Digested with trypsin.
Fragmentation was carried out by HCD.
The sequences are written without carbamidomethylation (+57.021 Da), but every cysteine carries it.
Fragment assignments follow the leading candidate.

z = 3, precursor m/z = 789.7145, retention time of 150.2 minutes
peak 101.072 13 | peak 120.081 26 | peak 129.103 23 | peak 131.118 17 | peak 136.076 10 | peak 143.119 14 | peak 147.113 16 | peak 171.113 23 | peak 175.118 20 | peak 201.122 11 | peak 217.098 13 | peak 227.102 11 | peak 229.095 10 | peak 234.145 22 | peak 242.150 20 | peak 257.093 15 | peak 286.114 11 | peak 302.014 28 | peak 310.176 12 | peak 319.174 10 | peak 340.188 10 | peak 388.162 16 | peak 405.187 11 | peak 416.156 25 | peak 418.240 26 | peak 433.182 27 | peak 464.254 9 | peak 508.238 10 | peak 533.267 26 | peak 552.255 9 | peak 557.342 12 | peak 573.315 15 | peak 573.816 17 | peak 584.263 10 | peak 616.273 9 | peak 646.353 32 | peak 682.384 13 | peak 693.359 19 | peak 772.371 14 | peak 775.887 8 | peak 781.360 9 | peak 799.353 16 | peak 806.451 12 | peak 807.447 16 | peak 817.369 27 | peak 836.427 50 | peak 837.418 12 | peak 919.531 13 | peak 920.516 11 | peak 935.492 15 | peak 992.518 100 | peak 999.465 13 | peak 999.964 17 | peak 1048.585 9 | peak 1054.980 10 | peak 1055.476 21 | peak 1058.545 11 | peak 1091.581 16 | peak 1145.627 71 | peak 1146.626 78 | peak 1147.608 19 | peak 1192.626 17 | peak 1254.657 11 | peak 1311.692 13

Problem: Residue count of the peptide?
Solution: 22 residues.

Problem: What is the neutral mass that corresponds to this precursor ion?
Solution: 2366.122 Da; that is (m/z − 1.00728) times 3.

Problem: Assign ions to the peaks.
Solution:
m/z 175.118: y1 +R
m/z 319.174: y3 +GS
m/z 418.240: y4 +V
m/z 533.267: y5 +D
m/z 646.353: y6 +I
m/z 836.427: y7 +W[Trp->Kynurenin]
m/z 935.492: y8 +V
m/z 992.518: y9 +G
m/z 1091.581: y10 +V
m/z 1192.626: y11 +T
m/z 775.887: y14++ +PTC
m/z 171.113: b2 +VA
m/z 817.369: b8
m/z 584.263: b6-H2O
m/z 799.353: b8-H2O
m/z 143.119: a2
m/z 616.273: internal-PTCTVG
m/z 101.072: Imm-Q

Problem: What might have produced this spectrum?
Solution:
* VASEQSSQPTCTVGVW[Trp->Kynurenin]IDVGSR [very likely]